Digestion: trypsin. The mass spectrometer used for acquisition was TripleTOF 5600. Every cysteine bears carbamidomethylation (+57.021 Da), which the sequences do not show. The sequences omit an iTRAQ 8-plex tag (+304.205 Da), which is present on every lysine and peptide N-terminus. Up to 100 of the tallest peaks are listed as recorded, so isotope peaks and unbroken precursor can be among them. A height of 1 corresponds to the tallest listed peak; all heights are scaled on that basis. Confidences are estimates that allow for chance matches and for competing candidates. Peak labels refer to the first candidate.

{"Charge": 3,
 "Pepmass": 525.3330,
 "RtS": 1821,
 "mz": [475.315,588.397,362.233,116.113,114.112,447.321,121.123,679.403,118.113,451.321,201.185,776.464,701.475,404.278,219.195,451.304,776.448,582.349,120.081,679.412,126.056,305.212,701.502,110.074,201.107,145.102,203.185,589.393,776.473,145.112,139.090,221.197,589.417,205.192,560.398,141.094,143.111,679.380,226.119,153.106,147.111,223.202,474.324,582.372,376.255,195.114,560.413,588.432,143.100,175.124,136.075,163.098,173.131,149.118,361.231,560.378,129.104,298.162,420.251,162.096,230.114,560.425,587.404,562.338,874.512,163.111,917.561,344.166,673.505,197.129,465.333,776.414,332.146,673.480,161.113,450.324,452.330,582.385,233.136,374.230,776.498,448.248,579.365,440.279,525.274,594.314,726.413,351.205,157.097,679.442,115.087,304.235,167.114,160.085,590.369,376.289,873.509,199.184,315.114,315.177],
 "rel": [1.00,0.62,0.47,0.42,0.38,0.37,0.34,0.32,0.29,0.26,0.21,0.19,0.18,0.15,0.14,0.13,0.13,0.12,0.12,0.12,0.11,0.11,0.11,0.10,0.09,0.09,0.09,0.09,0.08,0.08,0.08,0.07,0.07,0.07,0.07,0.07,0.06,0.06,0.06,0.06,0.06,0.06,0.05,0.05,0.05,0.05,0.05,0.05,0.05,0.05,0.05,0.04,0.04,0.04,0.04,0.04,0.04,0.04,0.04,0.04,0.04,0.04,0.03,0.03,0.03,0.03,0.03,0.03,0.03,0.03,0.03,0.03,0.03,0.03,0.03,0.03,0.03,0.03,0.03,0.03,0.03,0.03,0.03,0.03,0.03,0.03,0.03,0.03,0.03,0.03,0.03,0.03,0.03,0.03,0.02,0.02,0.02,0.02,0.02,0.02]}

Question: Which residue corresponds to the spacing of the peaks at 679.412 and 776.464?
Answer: The interval measures 97.052 and matches proline (P), residue mass 97.053.

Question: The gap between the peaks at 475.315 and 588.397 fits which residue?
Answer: Spacing 113.082 -> leucine or isoleucine (L/I), residue mass 113.084.

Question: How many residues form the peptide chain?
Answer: It contains 9 residues.

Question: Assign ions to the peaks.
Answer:
451.321  y1
582.349  y2
679.412  y3
776.464  y4
873.509  y5
362.233  b1
475.315  b2
588.397  b3
701.475  b4
447.321  a2
560.413  a3
195.114  int(PP)
305.212  whole tag
114.112  reporter ion
116.113  reporter ion
118.113  reporter ion

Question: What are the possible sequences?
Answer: GLLLPPPMK (0.99)

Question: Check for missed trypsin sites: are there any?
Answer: No.